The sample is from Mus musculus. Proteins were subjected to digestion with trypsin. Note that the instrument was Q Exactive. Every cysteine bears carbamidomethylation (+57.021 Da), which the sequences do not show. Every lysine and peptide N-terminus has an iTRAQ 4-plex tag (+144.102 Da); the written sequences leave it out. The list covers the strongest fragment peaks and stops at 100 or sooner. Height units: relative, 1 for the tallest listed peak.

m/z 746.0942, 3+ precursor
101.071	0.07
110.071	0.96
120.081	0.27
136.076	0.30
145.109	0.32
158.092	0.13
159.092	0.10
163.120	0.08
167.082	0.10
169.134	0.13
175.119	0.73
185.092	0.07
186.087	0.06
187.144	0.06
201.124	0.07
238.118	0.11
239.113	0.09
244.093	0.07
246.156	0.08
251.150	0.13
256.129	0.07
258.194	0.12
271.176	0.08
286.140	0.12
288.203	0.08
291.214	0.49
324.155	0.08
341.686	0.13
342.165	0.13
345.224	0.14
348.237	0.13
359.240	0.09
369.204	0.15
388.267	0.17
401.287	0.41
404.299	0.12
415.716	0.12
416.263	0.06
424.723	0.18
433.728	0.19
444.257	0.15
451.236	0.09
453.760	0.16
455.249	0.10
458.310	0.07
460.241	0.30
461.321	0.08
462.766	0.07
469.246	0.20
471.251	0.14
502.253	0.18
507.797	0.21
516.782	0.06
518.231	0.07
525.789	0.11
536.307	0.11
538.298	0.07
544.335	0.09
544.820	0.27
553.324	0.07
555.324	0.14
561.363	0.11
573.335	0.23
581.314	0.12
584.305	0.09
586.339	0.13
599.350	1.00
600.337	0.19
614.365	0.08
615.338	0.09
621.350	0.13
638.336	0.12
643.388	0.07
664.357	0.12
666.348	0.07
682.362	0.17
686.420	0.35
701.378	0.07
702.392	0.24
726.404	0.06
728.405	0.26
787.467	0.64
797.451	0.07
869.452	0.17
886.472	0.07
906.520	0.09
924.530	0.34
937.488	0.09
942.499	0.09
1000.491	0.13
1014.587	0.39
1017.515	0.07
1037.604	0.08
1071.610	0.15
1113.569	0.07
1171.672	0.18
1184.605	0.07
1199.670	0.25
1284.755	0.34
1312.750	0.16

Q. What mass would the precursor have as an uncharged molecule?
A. 2235.261 Da, where the mass equals 3 times (m/z − 1.00728).

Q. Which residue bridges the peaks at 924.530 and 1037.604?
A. The spacing comes out at 113.074. That corresponds to leucine or isoleucine (L/I), residue mass 113.084.

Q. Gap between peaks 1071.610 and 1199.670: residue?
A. Between the peaks lies a gap of 128.060, matching glutamine (Q), for which the residue mass is 128.059.

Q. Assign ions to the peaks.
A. 101.071 (imm(Q)), 110.071 (imm(H)), 120.081 (imm(F)), 145.109 (intact tag), 158.092 (y1-NH3), 175.119 (y1), 244.093 (int ADG), 258.194 (b1), 271.176 (y2-NH3), 286.140 (int LGD), 288.203 (y2), 401.287 (y3), 453.760 (y8-H2O^2), 462.766 (y8^2), 507.797 (b8^2), 536.307 (b9^2), 544.335 (b3-NH3), 555.324 (y5-H2O), 561.363 (b3), 573.335 (y5), 600.337 (b10^2), 686.420 (y6), 787.467 (y7), 906.520 (y8-H2O), 924.530 (y8), 1014.587 (b8), 1037.604 (y9), 1071.610 (b9), 1171.672 (a10), 1199.670 (b10), 1284.755 (a11), 1312.750 (b11)

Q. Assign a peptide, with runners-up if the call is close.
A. LFRPVAADGQLHTLGDLLR
ID confidence: 0.99

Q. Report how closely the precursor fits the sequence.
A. The error is -0.1 ppm relative to the theoretical m/z of 746.0943.